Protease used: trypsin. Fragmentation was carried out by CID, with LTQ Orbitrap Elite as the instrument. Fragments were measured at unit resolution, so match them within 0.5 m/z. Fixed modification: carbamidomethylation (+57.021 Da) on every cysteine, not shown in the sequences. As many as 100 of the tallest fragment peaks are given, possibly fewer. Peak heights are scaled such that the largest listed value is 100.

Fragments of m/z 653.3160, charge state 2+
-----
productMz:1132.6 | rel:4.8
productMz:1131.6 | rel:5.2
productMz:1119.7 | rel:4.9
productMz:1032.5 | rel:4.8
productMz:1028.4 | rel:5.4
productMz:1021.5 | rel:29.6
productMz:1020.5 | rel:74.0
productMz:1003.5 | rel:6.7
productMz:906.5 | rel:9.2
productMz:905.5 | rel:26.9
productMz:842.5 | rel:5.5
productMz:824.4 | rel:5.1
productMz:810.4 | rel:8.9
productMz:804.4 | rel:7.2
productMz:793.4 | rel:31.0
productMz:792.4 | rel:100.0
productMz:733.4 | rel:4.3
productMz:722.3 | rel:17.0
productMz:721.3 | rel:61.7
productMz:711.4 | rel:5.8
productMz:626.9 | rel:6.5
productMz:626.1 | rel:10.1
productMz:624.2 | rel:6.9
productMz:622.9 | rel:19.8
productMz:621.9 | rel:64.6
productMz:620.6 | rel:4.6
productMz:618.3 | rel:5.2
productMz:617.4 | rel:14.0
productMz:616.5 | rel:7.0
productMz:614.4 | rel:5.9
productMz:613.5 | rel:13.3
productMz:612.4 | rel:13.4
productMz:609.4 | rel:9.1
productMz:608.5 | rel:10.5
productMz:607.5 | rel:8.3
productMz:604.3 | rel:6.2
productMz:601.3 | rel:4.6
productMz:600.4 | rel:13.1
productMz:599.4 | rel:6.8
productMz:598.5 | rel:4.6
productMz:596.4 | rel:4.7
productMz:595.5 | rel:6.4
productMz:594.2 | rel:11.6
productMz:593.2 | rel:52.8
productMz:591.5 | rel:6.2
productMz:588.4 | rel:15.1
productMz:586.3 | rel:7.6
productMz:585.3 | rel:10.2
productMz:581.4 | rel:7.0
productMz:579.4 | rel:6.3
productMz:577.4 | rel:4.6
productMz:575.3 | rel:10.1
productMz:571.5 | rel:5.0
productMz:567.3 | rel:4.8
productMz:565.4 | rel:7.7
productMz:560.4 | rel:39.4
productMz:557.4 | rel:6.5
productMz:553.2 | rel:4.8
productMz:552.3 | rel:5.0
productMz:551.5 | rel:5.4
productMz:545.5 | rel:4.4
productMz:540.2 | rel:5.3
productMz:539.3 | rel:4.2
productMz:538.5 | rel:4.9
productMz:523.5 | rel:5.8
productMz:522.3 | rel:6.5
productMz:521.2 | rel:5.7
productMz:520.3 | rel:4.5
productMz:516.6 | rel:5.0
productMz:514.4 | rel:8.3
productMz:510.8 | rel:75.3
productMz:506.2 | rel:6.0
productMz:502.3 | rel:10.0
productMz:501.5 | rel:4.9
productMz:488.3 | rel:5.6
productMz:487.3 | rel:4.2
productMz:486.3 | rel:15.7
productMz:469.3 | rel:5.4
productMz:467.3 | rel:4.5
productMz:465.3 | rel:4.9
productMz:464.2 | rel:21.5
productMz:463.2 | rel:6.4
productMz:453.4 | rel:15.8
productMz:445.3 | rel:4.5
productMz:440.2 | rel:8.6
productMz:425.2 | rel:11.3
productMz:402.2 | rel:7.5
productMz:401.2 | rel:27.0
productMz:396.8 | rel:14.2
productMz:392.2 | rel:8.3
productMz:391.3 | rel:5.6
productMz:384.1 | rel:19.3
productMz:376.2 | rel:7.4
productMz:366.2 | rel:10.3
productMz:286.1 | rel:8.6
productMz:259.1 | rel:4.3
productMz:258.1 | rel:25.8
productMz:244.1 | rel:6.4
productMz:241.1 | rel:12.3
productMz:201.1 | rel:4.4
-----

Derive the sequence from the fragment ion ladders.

The precursor, m/z 653.3160 with charge state 2+, has neutral mass 1304.617 Da.

y fragments, read from the C-terminus, starting with one water and one proton (19.018):
y(n) 464.2: +445.2 = a stretch of undetermined residues
y(n) 593.2: +129.0 = E
y(n) 721.3: +128.1 = K/Q
y(n) 792.4: +71.1 = A
y(n) 905.5: +113.1 = L/I
y(n) 1020.5: +115.0 = D
How far from the last y ion to MH+? 285.1 = perhaps E + R, or V + W (order unknown)

From a start of one proton (1.007), the b ions read from the N-terminal end:
b2 286.1: +285.1 = perhaps E + R, or V + W (order unknown)
b3 401.2: +115.1 = D
b4 514.4: +113.2 = L/I
b5 585.3: +70.9 = A
b7 842.5: +257.2 = perhaps A + W, or C(+57.02) + P, or E + K/Q, or R + T (order unknown)
b9 1131.6: +289.1 = perhaps C(+57.02) + E (order unknown)
From the end of the b ladder to the whole peptide (MH+, less water): 156.0 = R

Combined: <gap 285.1>DLA(K/Q)E<gap 289.1>R. These steps give only the mass of each gap. L = Leu or Ile.

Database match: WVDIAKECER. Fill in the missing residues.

285.1 = WV (calculated 285.148)
289.1 = C(+57.02)E (calculated 289.073)
Its calculated mass is 1304.618 Da, and the precursor gives 1304.617.

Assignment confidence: confident, 99%
Ions assigned:
  258.1 a2
  286.1 b2
  384.1 b3-NH3
  396.8 y6²⁺
  401.2 b3
  402.2 b3 isotope
  453.4 y7²⁺
  464.2 y3
  465.3 y3 isotope
  486.3 a4
  510.8 y8²⁺
  514.4 b4
  560.4 y9²⁺
  567.3 b5-H2O
  575.3 y4-H2O
  585.3 b5
  593.2 y4
  594.2 y4 isotope
  721.3 y5
  722.3 y5 isotope
  792.4 y6
  793.4 y6 isotope
  824.4 b7-H2O
  842.5 b7
  905.5 y7
  906.5 y7 isotope
  1003.5 y8-NH3
  1020.5 y8
  1021.5 y8 isotope
  1131.6 b9